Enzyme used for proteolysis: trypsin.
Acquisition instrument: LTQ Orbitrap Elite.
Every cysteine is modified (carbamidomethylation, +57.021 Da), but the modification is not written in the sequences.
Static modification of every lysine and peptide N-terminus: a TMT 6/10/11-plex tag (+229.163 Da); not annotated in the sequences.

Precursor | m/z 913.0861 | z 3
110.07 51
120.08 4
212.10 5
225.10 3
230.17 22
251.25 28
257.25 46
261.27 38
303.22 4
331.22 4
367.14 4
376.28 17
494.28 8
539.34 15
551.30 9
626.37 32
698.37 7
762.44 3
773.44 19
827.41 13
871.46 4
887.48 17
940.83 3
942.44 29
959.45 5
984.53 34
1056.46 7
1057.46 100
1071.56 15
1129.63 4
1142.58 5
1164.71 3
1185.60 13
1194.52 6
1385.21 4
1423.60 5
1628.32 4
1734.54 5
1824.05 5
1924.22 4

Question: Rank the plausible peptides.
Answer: TYGFEDDHNDENSPNFSYK
ID confidence: 99%

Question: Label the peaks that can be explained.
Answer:
immonium H: 110.07
immonium F: 120.08
internal-PN: 212.10
tag ion: 230.17
a1: 303.22
b1: 331.22
internal-DHN: 367.14
y1: 376.28
b2: 494.28
y2: 539.34
b3: 551.30
y3: 626.37
b4: 698.37
y4: 773.44
b5: 827.41
y5: 887.48
b6: 942.44
y6: 984.53
b7: 1057.46
y7: 1071.56
y8: 1185.60
b8: 1194.52
b10: 1423.60

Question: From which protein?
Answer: Reticulocalbin-3 (MGAL_10B092212B, A0A8B6GTW9), residues 164 to 182.

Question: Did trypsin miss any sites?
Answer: None were missed.

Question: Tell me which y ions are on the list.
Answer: y1, y2, y3, y4, y5, y6, y7 and y8.